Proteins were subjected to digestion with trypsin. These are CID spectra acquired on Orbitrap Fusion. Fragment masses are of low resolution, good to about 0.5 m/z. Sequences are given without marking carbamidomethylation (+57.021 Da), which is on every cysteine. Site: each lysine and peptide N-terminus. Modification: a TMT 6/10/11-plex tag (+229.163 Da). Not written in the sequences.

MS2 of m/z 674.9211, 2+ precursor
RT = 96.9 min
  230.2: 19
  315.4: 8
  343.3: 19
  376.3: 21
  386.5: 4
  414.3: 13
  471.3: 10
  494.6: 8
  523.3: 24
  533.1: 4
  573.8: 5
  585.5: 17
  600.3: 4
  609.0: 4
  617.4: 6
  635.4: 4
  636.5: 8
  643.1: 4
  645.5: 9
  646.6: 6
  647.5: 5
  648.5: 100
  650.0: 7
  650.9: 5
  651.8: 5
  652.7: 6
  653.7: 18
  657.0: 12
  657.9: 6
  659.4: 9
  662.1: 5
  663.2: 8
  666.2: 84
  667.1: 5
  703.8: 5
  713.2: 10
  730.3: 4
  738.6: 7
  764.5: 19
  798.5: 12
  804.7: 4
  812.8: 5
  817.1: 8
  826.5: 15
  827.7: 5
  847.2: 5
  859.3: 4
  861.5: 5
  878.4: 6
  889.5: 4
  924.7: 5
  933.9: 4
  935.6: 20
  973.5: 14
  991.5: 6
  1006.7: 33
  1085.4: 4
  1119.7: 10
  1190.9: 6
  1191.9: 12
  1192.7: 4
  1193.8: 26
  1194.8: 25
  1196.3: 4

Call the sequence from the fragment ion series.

For precursor m/z 674.9211 and charge 2+: neutral mass 1347.828 Da.

The y series is read from the C-terminus and starts from water plus a proton (19.018):
y1 376.3: +357.3 = K(+229.16)
y2 523.3: +147.0 = F
y3 636.5: +113.2 = L/I
y4 764.5: +128.0 = Q
y5 878.4: +113.9 = N
y6 935.6: +57.2 = G
y7 1006.7: +71.1 = A
Step from the final y ion to the whole peptide (MH+): 342.1 = L/I with the terminal +229.16

Reading the b ions from the N-terminus, with a proton (1.007) as the start:
b1 343.3: +342.3 = L/I with the terminal +229.16
b2 414.3: +71.0 = A
b3 471.3: +57.0 = G
b4 585.5: +114.2 = N
b5 713.2: +127.7 = Q
b6 826.5: +113.3 = L/I
b7 973.5: +147.0 = F
Delta mass, final b ion to full peptide (MH+ minus water): 357.3 = K(+229.16)

The assignment is LAGNQLFK, and calculation gives its mass as 1347.828 Da. The mass differences alone cannot distinguish L from I.

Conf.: 0.99
Identified fragments: 666.2 prec-18(2+) | 1006.7 y7 | 523.3 y2 | 376.3 y1 | 935.6 y6 | 764.5 y4 | 343.3 b1 | 585.5 b4 | 826.5 b6 | 973.5 b7 | 414.3 b2 | 798.5 a6 | 713.2 b5 | 471.3 b3 | 315.4 a1 | 636.5 y3 | 878.4 y5 | 861.5 y5-17